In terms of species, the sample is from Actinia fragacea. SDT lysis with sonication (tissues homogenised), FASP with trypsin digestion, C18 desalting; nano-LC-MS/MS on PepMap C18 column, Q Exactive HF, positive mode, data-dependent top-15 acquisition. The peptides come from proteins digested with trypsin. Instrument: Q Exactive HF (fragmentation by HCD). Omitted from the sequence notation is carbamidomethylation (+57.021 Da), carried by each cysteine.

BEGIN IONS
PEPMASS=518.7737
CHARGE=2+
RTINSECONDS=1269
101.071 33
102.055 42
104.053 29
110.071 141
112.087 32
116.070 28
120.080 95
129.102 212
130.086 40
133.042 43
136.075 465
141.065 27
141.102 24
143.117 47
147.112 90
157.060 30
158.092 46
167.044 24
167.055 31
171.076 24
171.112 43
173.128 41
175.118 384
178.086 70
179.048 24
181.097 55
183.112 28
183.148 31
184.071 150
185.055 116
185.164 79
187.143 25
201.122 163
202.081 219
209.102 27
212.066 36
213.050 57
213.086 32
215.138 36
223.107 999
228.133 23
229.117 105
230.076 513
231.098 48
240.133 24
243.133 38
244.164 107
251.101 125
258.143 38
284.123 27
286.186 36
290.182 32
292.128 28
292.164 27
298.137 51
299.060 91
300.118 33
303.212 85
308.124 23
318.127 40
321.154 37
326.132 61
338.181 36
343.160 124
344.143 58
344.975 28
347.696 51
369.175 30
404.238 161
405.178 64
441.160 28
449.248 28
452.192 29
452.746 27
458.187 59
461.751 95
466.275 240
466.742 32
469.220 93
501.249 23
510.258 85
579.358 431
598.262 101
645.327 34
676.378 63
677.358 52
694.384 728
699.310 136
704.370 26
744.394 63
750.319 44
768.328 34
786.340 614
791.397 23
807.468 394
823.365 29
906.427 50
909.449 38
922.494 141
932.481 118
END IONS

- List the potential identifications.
  NDLDLYKR [very strong]

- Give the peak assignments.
  694.384 y5, 230.076 b2, 136.075 imm Y, 579.358 y4, 807.468 y6, 175.118 y1, 466.275 y3, 202.081 a2, 201.122 DL-CO internal, 404.238 y6 2+, 922.494 y7, 343.160 b3, 229.117 DL internal, 461.751 y7 2+, 510.258 precursor-NH3 2+, 303.212 y2, 676.378 y5-H2O, 326.132 b3-NH3, 458.187 b4, 344.143 DLD internal, 213.050 b2-NH3, 677.358 y5-NH3, 347.696 y5 2+, 158.092 y1-NH3, 212.066 b2-H2O, 286.186 y2-NH3, 290.182 y4 2+, 112.087 imm R-NH3, 449.248 y3-NH3, 441.160 b4-NH3, 292.164 YK internal, 452.746 y7-H2O 2+

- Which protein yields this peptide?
  Acidic mammalian chitinase-like (LOC116305530, A0A6P8IZG9, Actinia tenebrosa), residues 72 to 79.

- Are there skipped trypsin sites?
  It contains 1, located after K7.